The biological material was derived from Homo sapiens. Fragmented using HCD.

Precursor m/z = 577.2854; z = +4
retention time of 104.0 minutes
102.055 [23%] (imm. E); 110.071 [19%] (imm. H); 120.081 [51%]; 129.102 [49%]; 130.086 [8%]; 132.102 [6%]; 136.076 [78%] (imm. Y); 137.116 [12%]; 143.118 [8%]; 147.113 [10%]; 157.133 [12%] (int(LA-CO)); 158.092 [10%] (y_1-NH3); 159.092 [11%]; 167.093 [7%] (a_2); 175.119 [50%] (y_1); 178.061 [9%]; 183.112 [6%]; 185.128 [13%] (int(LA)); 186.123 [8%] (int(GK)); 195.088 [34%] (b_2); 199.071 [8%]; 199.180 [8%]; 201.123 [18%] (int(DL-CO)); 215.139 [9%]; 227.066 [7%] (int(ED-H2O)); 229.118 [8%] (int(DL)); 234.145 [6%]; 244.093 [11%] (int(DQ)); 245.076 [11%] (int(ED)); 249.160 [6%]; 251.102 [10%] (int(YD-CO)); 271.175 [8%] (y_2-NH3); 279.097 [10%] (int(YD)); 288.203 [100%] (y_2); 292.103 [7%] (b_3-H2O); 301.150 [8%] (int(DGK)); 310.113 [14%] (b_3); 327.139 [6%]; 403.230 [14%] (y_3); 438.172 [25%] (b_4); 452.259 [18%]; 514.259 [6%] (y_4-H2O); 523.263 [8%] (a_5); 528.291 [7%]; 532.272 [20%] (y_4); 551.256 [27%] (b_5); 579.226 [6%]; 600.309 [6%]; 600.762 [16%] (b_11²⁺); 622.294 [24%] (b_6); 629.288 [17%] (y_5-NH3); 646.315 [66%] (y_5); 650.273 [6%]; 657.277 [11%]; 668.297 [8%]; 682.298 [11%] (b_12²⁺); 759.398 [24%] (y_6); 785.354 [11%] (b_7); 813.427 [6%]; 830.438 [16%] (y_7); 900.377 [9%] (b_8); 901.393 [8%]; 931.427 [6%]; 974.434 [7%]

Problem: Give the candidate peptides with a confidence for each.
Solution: GHDQLAYDGKDYIALNEDLR
Certainty: 99%
Competing matches: none

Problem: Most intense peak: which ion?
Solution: The annotation at m/z 288.203 is y_2, which stands for the last 2 residues (LR), charge 1+.

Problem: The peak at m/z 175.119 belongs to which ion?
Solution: m/z 175.119, ion y_1, the last residue (R), charge 1+.

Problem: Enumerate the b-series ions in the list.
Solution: b2, b3, b4, b5, b6, b7, b8, b11 and b12.